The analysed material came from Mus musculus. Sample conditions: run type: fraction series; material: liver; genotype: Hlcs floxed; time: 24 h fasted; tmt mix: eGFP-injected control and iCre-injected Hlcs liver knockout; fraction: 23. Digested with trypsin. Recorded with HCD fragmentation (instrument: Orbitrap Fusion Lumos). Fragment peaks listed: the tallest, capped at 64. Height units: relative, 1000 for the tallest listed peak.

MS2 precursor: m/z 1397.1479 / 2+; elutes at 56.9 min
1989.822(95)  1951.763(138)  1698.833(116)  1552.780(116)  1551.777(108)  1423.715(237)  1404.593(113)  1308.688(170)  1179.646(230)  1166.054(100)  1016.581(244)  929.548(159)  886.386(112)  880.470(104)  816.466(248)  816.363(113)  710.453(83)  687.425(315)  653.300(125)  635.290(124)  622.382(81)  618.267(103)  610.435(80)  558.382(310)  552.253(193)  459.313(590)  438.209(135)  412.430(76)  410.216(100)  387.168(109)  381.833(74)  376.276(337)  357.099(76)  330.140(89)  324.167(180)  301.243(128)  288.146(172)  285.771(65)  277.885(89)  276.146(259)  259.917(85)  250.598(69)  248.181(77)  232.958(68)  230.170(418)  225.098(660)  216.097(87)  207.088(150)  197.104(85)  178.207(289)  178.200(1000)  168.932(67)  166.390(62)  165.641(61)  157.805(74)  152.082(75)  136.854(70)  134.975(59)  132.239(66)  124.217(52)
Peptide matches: {"HSVNNTYSQFQDEYSLEEVM(ox)K(tmt)": "90%"}
Chemical formula: C118[13C]4H182N29[15N]O43S
Calculated monoisotopic mass: 2792.2802 Da
Precursor error: +0.4 ppm
Intensity explained: 59%
Backbone bonds with an ion: 9 of 20
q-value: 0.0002
Protein: Sterol carrier protein 2 (Scp2, P32020)
Matched peaks: 376.276 = y1, 622.382 = y3, 880.470 = y5, 225.098 = b2, 324.167 = b3, 438.209 = b4, 552.253 = b5, 653.300 = b6, 816.363 = b7, 459.313 = y2-CH4SO, 558.382 = y3-CH4SO, 687.425 = y4-CH4SO, 816.466 = y5-CH4SO, 929.548 = y6-CH4SO, 1016.581 = y7-CH4SO, 1179.646 = y8-CH4SO, 1308.688 = y9-CH4SO, 1423.715 = y10-CH4SO, 1551.777 = y11-CH4SO, 1698.833 = y12-CH4SO, 207.088 = b2-H2O, 635.290 = b6-H2O, 1404.593 = b12-NH3, 197.104 = a2, 410.216 = a4, 330.140 = int(NNT), 230.170 = cleaved tag, 1552.780 = y11-CH4SO+i